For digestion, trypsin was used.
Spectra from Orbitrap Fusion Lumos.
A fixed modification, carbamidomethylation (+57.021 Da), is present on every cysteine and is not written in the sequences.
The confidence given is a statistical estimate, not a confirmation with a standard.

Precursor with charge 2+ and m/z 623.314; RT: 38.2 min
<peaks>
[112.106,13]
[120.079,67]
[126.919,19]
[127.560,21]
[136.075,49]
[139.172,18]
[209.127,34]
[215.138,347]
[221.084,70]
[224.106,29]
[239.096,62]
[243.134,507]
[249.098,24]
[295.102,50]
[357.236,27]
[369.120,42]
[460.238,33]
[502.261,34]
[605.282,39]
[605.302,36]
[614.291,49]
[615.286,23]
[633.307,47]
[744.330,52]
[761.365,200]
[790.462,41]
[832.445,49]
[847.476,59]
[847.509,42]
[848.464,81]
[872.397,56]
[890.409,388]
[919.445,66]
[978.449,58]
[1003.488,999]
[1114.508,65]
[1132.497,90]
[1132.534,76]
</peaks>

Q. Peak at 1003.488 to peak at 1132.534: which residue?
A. The spacing of 129.046 matches glutamate (E), whose residue mass is 129.043.

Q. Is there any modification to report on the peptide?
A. Negative.

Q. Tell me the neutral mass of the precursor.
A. M = (m/z − 1.00728) × 2 = 1244.613 Da.

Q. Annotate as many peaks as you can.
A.
633.307,y5
761.365,y6 +Q
890.409,y7 +E
1003.488,y8 +L
1132.534,y9 +E
243.134,b2 +LE
872.397,y7-H2O
215.138,a2

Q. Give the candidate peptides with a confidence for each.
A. LELEQDLEEK (prob. 0.99)

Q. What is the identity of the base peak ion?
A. m/z 1003.488 represents y8, namely the last 8 residues (LEQDLEEK), charge 1+.

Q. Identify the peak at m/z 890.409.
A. Ion y7 is the peak at m/z 890.409: the last 7 residues (EQDLEEK), charge 1+.

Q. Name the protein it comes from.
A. Retrovirus-related Gag polyprotein from copia-like transposable element 17.6 (gag, P04282), residues 136 to 145.

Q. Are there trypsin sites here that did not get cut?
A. No missed cleavages.